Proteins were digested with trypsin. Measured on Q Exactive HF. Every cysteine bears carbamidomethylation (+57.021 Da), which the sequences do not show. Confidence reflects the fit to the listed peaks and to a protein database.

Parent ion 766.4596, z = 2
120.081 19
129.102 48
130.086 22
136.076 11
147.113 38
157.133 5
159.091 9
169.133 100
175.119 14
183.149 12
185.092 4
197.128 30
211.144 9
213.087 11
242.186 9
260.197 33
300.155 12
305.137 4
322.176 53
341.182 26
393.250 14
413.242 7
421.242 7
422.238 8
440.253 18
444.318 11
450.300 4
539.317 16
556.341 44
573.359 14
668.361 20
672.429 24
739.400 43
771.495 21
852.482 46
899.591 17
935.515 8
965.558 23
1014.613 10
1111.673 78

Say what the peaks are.
147.11: y(1), 260.20: y(2), 444.32: y(4), 573.36: y(5), 672.43: y(6), 771.50: y(7), 899.59: y(8), 450.30: y(8)++, 1014.61: y(9), 1111.67: y(10), 556.34: y(10)++, 322.18: b(3), 421.24: b(4), 129.10: y(1)-H2O, 130.09: y(1)-NH3, 242.19: y(2)-H2O, 422.24: b(8)-NH3++, 197.13: a(2), 393.25: a(4), 183.15: int(IP-CO), 185.09: int(PD-CO), 211.14: int(IP), 213.09: int(PD), 300.16: int(VEA), 341.18: int(PDK), 413.24: int(VEAI), 440.25: int(VPDK), 539.32: int(PDKVV), 668.36: int(PDKVVE)

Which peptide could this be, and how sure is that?
1. (pyro)-QIPVPDKVVEAILK - 99%